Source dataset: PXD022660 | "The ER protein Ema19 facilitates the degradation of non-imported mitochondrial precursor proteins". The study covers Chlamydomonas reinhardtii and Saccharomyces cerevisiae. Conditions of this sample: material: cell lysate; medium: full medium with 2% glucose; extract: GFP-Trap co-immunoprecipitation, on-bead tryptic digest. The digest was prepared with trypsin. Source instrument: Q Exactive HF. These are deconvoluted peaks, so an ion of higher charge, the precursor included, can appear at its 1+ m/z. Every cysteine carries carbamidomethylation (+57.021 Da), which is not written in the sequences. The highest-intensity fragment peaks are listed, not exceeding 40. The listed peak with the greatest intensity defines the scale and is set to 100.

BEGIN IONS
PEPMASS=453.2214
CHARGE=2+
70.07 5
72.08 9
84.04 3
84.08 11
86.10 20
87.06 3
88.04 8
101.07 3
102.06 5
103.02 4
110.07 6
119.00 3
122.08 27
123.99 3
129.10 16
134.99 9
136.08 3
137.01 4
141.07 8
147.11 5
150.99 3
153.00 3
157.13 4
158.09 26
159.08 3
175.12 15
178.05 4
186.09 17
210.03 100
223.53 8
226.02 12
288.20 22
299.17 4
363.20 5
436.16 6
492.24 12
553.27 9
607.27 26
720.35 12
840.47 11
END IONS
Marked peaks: 175.12 (y1 +R) | 363.20 (y3 +ST) | 492.24 (y4 +E) | 607.27 (y5 +D) | 720.35 (y6 +I) | 186.09 (b2 +NA) | 299.17 (b3 +I) | 87.06 (a1) | 158.09 (a2) | 84.04 (immonium E-H2O) | 86.10 (immonium L/I) | 88.04 (immonium D) | 102.06 (immonium E)
Proposed peptide: NAIDESTR (secure, 99%)
PTMs: none
Precursor mass error: +3.6 ppm
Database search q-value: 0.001
Organism: Saccharomyces cerevisiae
Neutral mass: 904.428 Da
Order taken from the database: N1-A2, S6-T7